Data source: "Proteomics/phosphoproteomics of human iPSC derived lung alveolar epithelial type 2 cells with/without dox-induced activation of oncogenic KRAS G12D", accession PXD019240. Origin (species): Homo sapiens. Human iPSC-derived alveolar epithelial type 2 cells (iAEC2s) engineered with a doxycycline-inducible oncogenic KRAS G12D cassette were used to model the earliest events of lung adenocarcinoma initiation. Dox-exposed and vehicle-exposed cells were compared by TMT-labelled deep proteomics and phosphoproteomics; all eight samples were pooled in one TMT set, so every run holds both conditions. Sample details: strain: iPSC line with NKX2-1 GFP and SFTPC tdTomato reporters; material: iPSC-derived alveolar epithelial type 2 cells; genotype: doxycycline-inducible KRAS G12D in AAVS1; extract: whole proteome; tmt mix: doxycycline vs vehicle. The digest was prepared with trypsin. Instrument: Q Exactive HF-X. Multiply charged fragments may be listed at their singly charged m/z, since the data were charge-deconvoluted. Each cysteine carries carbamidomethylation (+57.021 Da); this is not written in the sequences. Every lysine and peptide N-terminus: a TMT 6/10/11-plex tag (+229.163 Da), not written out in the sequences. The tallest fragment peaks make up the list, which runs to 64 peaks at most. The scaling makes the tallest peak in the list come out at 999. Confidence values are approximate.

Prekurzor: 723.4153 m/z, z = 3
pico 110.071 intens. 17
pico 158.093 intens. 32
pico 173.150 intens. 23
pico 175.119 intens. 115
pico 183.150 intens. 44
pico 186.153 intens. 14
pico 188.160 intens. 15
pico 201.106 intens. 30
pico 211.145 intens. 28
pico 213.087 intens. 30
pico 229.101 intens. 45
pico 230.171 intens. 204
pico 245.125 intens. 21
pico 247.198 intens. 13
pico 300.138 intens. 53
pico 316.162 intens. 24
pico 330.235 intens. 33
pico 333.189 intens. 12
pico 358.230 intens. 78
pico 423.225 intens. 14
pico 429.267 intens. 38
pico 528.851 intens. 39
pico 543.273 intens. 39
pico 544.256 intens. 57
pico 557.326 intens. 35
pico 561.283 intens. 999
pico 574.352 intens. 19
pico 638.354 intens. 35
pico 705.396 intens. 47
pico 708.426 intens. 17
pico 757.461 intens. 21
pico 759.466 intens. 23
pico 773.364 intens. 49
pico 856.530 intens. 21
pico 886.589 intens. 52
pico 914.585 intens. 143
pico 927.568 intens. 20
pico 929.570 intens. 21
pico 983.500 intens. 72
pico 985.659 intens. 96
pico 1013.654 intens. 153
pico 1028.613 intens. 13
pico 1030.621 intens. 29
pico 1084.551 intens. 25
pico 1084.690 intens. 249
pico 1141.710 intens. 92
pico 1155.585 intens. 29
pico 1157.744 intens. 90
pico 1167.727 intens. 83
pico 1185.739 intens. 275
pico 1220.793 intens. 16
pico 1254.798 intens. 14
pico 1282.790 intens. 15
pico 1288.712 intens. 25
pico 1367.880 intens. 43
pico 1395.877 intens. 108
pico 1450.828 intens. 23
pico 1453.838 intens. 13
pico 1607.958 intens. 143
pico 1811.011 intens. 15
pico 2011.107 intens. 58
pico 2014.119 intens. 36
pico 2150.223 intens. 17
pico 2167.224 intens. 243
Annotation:
158.093,y1-NH3
175.119,y1
183.150,int(PL-CO)
201.106,int(PM-CO)
211.145,int(PL)
213.087,int(PD)
229.101,int(PM)
230.171,whole tag
245.125,y2-NH3
300.138,int(PMA)
316.162,y3-NH3
330.235,a1
333.189,y3
358.230,b1
423.225,int(PLPD)
429.267,b2
543.273,y5-H2O
544.256,y5-NH3
557.326,b3
561.283,y5
773.364,y7
886.589,a4
914.585,b4
983.500,y9
985.659,a5
1013.654,b5
1084.551,y10
1084.690,b6
1155.585,y11
1157.744,a7
1167.727,b7-H2O
1185.739,b7
1254.798,a8
1282.790,b8
1367.880,a9
1395.877,b9
1607.958,b11
1811.011,y15
Potential peptides:
1) QAQKVATPLPDPMASR 99%
Modified residues: only the fixed ones; Molecular formula: C89[13C]8H164N24[15N]2O27S; Error: +2.4 ppm; Backbone bonds with an ion: 12 of 15; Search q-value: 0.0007; Protein match: Desmoglein-2 (DSG2, Q14126); Organism: Homo sapiens; Neutral mass: 2167.224 Da; Residues whose order the peaks leave open: P10-D11, P12-M13, A14-S15